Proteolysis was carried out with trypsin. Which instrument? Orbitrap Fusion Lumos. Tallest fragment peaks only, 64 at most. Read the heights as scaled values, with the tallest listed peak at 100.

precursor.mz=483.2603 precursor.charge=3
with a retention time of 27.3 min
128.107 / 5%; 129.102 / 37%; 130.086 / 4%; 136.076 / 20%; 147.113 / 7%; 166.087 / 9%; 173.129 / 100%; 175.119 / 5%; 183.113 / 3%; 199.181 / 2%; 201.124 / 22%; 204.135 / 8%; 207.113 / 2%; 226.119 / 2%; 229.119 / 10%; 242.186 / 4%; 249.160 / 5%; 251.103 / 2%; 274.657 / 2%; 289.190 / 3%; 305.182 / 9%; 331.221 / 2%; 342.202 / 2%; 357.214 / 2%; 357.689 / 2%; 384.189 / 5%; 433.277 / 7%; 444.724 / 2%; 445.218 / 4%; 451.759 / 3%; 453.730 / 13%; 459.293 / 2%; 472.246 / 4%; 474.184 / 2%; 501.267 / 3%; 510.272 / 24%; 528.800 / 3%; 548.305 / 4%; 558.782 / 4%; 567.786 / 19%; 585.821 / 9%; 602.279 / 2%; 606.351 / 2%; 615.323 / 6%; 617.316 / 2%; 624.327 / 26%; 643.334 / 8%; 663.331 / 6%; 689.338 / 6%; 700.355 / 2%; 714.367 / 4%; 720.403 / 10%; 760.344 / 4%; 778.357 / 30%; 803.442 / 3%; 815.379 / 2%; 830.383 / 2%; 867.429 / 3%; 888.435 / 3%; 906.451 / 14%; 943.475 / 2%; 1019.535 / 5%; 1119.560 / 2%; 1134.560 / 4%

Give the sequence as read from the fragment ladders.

At charge 3+, a precursor m/z of 483.2603 gives a neutral mass of 1446.759 Da.

y ladder from the C-terminus, baseline water + proton = 19.018:
y1 147.113: +128.095 = K
y2 204.135: +57.022 = G
y3 305.182: +101.047 = T
y4 433.277: +128.095 = K
y5 548.305: +115.028 = D
y6 663.331: +115.026 = D
y7 778.357: +115.026 = D
y8 906.451: +128.094 = K
y9 1019.535: +113.084 = L/I
y10 1134.560: +115.025 = D
Last y -> MH+ (whole peptide): 313.21 = residues left unassigned

These singly charged ions give only part of the sequence: (313.21 Da)DLKDDDKTGK. Mass does not tell L from I, so L stands for either.

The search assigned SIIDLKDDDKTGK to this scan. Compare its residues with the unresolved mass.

313.21 = SII (calculated 313.200)
Whole peptide: calculated 1446.757 Da, measured 1446.759.

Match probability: 99%
Ions assigned: 129.10 -> y1-H2O | 130.09 -> y1-NH3 | 147.11 -> y1 | 173.13 -> a2 | 183.11 -> b2-H2O | 201.12 -> b2 | 204.14 -> y2 | 229.12 -> internal ID | 242.19 -> internal LK | 274.66 -> y5^2 | 305.18 -> y3 | 342.20 -> internal IID | 357.21 -> internal DLK | 433.28 -> y4 | 444.72 -> y8-H2O^2 | 445.22 -> y8-NH3^2 | 453.73 -> y8^2 | 474.18 -> internal KDDD | 501.27 -> y9-H2O^2 | 510.27 -> y9^2 | 548.31 -> y5 | 558.78 -> y10-H2O^2 | 567.79 -> y10^2 | 615.32 -> y11-H2O^2 | 624.33 -> y11^2 | 663.33 -> y6 | 760.34 -> y7-H2O | 778.36 -> y7 | 888.44 -> y8-H2O | 906.45 -> y8 | 1019.54 -> y9 | 1134.56 -> y10